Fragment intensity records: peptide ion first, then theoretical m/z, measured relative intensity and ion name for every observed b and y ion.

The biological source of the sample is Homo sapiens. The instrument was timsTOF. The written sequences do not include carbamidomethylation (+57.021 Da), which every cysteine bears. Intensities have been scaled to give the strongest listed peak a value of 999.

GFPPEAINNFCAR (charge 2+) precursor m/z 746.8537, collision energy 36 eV
406.187 626 y3
599.282 818 b6
667.298 575 y5
712.366 919 b7
781.341 515 y6
826.409 676 b8
894.425 717 y7
940.452 999 b9
965.462 303 y8
1191.557 696 y10
1288.610 605 y11

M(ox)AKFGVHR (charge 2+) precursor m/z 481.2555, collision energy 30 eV
312.178 106 y2
347.175 41 b3
411.246 166 y3
468.268 413 y4
494.243 65 b4
551.265 29 b5
615.336 999 y5
743.431 47 y6
814.468 46 y7

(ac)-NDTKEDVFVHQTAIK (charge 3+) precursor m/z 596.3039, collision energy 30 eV
260.197 627 y2
331.234 414 y3
349.203 520 y6^2+
398.737 473 y7^2+
432.282 757 y4
472.272 502 y8^2+
496.222 467 b8^2+
521.806 520 y9^2+
560.340 544 y5
614.286 479 b10^2+
630.273 319 b5
643.841 893 y11^2+
678.315 290 b11^2+
697.399 987 y6
707.888 999 y12^2+
728.839 520 b12^2+
745.300 969 b6
758.412 615 y13^2+
764.357 538 b13^2+
796.468 567 y7
820.899 343 b14^2+
844.368 378 b7
943.536 349 y8
991.437 408 b8
1042.604 296 y9
1090.505 455 b9
1157.631 254 y10
1227.564 195 b10
1286.674 396 y11

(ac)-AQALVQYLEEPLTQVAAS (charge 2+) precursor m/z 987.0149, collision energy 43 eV
313.151 796 b3
426.235 742 b4
475.251 345 y5
525.303 416 b5
653.362 628 b6
786.436 769 y8
816.425 530 b7
915.478 442 y9
929.509 999 b8
1058.552 681 b9

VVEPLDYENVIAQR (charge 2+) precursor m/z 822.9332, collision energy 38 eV
199.144 569 b2
328.187 799 b3
374.215 569 y3
425.239 353 b4
487.299 999 y4
538.324 707 b5
586.367 692 y5
653.350 745 b6
700.410 645 y6
816.414 346 b7
829.453 607 y7
945.456 223 b8
992.516 676 y8
1059.499 553 b9
1107.543 845 y9
1158.568 323 b10
1220.627 277 y10
1317.680 384 y11
1446.722 622 y12

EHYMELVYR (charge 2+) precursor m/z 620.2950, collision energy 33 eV
267.109 956 b2
338.182 165 y2
430.172 447 b3
437.251 184 y3
550.335 466 y4
561.213 380 b4
679.377 846 y5
810.418 999 y6
973.481 925 y7

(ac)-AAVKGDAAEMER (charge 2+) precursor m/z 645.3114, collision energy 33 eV
412.255 999 b4
469.277 923 b5
584.304 631 b6
821.346 669 y7
855.421 980 b9
878.367 744 y8
1006.462 980 y9
1105.531 490 y10

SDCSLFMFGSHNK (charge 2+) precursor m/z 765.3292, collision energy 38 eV
261.156 255 y2
363.097 999 b3
398.215 489 y3
450.129 386 b4
485.247 500 y4
542.268 505 y5
563.213 483 b5
689.337 847 y6
710.281 858 b6
820.377 489 y7
841.322 228 b7
967.445 945 y8
988.390 282 b8
1080.530 299 y9
1132.444 320 b10
1167.562 386 y10
1269.503 337 b11
1327.592 233 y11

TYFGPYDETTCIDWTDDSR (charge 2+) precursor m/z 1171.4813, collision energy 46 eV
265.118 999 b2
377.178 686 y3
412.187 723 b3
469.208 477 b4
492.205 529 y4
593.253 544 y5
729.324 425 b6
779.332 589 y6
844.351 686 b7
894.359 485 y7
973.394 485 b8
1007.443 745 y8
1074.442 343 b9
1167.474 626 y9
1175.489 641 b10
1268.521 418 y10
1369.569 216 y11
1498.611 432 y12
1613.638 261 y13

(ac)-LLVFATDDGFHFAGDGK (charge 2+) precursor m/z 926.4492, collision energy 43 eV
269.186 999 b2
368.254 710 b3
376.183 427 y4
447.220 532 y5
515.323 394 b4
586.360 887 b5
594.288 309 y6
687.408 217 b6
731.347 368 y7
878.416 434 y8
917.461 585 b8
935.437 355 y9
974.483 440 b9
1050.464 335 y10
1165.491 427 y11
1258.610 302 b11
1266.539 730 y12
1337.576 394 y13
1405.679 217 b12
1484.644 217 y14